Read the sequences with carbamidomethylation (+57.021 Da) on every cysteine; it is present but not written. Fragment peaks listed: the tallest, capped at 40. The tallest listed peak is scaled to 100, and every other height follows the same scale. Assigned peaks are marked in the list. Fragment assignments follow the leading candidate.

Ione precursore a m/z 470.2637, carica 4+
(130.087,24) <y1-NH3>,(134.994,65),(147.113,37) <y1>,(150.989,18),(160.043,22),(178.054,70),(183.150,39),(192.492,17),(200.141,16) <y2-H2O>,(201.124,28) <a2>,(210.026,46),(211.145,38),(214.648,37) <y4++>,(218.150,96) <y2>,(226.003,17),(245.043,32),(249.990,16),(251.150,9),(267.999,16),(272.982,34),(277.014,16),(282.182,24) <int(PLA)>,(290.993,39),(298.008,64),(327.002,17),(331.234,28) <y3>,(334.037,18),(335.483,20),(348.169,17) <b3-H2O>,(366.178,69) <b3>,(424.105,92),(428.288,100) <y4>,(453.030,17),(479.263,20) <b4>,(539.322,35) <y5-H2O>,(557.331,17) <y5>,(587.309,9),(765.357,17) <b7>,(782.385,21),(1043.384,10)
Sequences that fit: {"DIHLGDNKLTTIEPLAK": "high, 99%"}
PTMs: none
Chemical formula: C83H140N22O27
Mass error: -0.1 ppm
Matched intensity: 43%
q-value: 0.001

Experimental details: Protein cleavage by trypsin. Instrument used: Q Exactive HF. Fragmentation used: HCD.